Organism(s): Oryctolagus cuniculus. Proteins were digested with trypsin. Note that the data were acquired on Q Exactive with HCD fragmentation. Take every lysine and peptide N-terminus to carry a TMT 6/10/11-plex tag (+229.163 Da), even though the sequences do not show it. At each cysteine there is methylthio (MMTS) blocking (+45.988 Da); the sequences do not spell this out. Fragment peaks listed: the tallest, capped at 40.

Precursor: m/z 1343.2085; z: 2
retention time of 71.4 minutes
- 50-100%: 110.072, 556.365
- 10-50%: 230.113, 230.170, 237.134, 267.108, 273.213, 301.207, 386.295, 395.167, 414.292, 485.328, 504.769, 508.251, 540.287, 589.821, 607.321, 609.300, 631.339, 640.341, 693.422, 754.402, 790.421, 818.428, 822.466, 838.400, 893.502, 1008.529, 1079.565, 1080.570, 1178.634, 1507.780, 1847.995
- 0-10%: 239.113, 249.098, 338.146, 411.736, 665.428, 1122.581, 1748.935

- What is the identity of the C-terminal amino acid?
  Asparagine [N].

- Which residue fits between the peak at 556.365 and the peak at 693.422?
  Peak-to-peak difference 137.057; matches histidine (H), residue mass 137.059.

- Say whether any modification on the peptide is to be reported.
  Nope.

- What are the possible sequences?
  #1 AIAAHEADAVTLDAGLVHEAGLTPN (0.99)

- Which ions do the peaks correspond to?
  110.072: imm(H), 230.113: y2, 230.170: tag ion, 237.134: internal VH, 239.113: internal HE-CO, 249.098: internal HE-H2O, 267.108: internal HE, 273.213: a1, 301.207: b1, 338.146: internal AHE, 386.295: a2, 395.167: internal HEAG, 414.292: b2, 485.328: b3, 556.365: b4, 665.428: a5, 693.422: b5, 754.402: b13++, 818.428: b15++, 822.466: b6, 838.400: y8, 893.502: b7, 1008.529: b8, 1079.565: b9, 1080.570: b9 M+1, 1178.634: b10, 1507.780: b13, 1748.935: b16, 1847.995: b17